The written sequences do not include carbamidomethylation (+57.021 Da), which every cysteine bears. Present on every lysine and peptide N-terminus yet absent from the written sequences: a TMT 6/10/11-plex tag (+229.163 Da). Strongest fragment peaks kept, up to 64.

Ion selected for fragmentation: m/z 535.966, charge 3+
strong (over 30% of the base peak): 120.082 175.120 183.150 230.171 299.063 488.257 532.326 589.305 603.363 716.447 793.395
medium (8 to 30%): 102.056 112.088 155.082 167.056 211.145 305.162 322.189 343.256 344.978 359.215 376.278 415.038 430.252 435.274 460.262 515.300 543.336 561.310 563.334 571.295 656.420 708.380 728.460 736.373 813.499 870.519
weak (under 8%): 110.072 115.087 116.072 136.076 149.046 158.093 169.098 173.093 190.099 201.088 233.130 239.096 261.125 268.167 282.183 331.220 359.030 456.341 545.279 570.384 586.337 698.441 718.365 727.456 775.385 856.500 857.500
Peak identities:
ion	m/z
y(1) +R	175.120
y(2) +F	322.189
y(3) +L	435.274
y(4) +P	532.326
y(5) +A	603.363
y(6) +L	716.447
y(7) +P	813.499
y(8) +G	870.519
b(1) +E	359.215
b(2) +E	488.257
b(3) +T	589.305
b(4) +F	736.373
b(5) +G	793.395
y(1)-NH3	158.093
y(2)-NH3	305.162
y(4)-NH3	515.300
y(5)-NH3	586.337
b(3)-H2O	571.295
b(4)-H2O	718.365
b(5)-H2O	775.385
a(1)	331.220
a(2)	460.262
a(3)	561.310
a(4)	708.380
int GP	155.082
int AP	169.098
int PL-CO	183.150
int PL	211.145
int GPL	268.167
int PLA	282.183
imm. E	102.056
imm. R-NH3	112.088
imm. F	120.082
tag ion	230.171
Proposed sequence: EETFGPLAPLFR
Confidence in the match: near certain
Modifications: only the fixed ones
Elemental formula: C73[13C]4H117N16[15N]O20
Cleavages seen: 11 of 11
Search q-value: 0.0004
Residues whose order the peaks leave open: none

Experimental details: The sample was sourced from Cupriavidus necator H16. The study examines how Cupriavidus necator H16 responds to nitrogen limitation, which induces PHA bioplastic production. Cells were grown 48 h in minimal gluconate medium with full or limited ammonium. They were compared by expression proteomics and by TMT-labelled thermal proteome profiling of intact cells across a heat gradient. The sample: strain: H16; material: cells. The protease used was trypsin. The data come from Q Exactive. Multiply charged fragments may be listed at their singly charged m/z, since the data were charge-deconvoluted.